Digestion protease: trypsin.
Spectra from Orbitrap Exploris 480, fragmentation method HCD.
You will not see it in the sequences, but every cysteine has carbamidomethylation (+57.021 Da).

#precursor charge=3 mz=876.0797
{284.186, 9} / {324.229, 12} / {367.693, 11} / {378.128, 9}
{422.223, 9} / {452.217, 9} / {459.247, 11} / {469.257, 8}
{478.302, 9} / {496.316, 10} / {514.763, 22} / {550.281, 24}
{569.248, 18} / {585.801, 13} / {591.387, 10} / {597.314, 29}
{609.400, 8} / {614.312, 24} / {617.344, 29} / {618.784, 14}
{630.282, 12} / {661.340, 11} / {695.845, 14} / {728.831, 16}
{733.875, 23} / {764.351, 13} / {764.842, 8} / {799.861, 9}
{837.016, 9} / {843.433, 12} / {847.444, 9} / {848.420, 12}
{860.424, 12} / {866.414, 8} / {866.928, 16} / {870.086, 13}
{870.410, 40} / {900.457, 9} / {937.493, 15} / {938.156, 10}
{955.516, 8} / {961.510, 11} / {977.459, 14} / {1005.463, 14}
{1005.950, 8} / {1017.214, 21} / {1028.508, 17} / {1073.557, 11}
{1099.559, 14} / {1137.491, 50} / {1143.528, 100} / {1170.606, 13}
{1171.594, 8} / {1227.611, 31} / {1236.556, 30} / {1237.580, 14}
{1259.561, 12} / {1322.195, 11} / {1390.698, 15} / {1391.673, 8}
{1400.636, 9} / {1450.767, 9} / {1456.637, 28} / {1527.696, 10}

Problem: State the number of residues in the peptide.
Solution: Residue count: 23.

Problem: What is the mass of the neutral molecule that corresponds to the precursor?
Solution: 2625.217 Da, calculated as (m/z − 1.00728) × 3.

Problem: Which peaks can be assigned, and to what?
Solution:
mz,ion
367.693,y(6)++
422.223,b(7)++
469.257,y(3)
514.763,b(9)++
550.281,b(10)++
569.248,y(9)++
585.801,b(11)++
597.314,y(5)
614.312,b(12)++
617.344,b(5)
618.784,y(10)++
695.845,b(13)++
728.831,y(12)++
764.351,y(13)++
799.861,y(14)++
843.433,b(7)
848.420,y(7)
870.086,prec-H2O+++
870.410,prec-NH3+++
900.457,b(8)
977.459,y(8)
1005.463,y(18)++
1028.508,b(9)
1099.559,b(10)
1137.491,y(9)
1170.606,b(11)
1227.611,b(12)
1236.556,y(10)
1390.698,b(13)
1456.637,y(12)
1527.696,y(13)

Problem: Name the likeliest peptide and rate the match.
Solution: FRAELPEGQAAGYVCENHGAFFR
Est. probability: 99%

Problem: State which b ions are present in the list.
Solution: b5, b7, b8, b9, b10, b11, b12 and b13.

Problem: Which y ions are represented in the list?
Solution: y3, y5, y6, y7, y8, y9, y10, y12, y13, y14 and y18.

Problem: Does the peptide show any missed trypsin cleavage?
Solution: 1 skipped, after R2.